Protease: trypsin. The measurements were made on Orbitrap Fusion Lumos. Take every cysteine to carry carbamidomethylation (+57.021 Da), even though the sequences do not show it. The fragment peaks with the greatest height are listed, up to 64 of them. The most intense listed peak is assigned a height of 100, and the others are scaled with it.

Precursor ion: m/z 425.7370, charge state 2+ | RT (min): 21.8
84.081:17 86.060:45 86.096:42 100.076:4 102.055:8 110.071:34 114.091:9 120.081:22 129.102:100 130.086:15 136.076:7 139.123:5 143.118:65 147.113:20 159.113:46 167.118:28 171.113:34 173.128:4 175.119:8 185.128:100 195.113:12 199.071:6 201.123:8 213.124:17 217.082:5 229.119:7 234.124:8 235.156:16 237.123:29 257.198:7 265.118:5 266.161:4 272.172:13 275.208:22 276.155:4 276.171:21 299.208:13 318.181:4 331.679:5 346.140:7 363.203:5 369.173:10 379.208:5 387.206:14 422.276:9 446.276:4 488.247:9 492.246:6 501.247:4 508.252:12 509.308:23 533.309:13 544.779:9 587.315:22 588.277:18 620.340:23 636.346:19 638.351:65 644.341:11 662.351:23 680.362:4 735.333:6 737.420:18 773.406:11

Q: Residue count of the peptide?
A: Peptide length = 7 residues.

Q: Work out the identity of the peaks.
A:
y1: 147.113
y2: 275.208
y3: 422.276
y4: 509.308
y5: 638.351
y6: 737.420
b2: 213.124
y1-H2O: 129.102
y1-NH3: 130.086
y2-H2O: 257.198
y5-H2O: 620.340
b2-H2O: 195.113
a1: 86.060
a2: 185.128
SFK internal: 363.203
ESFK internal: 492.246
immonium K-NH3: 84.081
immonium E: 102.055
immonium F: 120.081

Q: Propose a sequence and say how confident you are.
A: [Acetyl]-AVESFKK (probable, 85%)

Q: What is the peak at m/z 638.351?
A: m/z 638.351 is labelled y5, which refers to the last 5 residues (ESFKK), charge 1+.